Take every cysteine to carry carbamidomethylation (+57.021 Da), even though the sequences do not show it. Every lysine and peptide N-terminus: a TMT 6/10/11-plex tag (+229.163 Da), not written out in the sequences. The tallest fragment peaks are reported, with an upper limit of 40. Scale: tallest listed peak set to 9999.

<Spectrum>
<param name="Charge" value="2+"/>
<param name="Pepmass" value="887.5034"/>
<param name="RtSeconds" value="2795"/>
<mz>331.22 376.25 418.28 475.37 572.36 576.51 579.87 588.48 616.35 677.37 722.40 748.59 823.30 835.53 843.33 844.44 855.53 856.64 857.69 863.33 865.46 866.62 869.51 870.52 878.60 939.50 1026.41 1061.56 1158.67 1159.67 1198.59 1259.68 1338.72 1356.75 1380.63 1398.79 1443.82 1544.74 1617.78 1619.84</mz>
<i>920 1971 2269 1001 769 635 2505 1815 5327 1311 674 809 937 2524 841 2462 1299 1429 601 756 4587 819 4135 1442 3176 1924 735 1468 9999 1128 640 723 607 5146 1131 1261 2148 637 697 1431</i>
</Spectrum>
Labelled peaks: y1 376.25 | y2 475.37 | y3 576.51 | y4 677.37 | y5 748.59 | y6 835.53 | y8 1061.56 | y9 1158.67 | y9 2+ 579.87 | y10 1259.68 | y11 1356.75 | y12 1443.82 | y12 2+ 722.40 | b1 331.22 | b2 418.28 | b4 616.35 | b7 939.50 | b8 1026.41 | b10 1198.59 | b12 1398.79 | y11-H2O 1338.72 | b12-H2O 1380.63 | a4 588.48 | precursor-H2O 2+ 878.60 | y9 iso1 1159.67
Peptide: TSPTPPESATTVK
Match confidence: 99%
Other contenders: nothing close
Molecular formula: C72[13C]8H134N16[15N]2O26 | Error: -0.2 ppm | Matched intensity: 69% | Cleavages seen: 11 of 12 | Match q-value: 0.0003 | From protein: Cytospin-B (SPECC1, Q5M775) | Residues: 809-821 | Organism: Homo sapiens | Precursor neutral mass: 1772.992 Da | Order taken from the database: P6-E7

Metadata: Biological source: Homo sapiens. Sample details: fraction: 18. The peptides come from proteins digested with trypsin. Acquisition details: instrument Orbitrap Fusion Lumos, fragmentation CID. The fragment scans are low resolution (about ±0.5 m/z).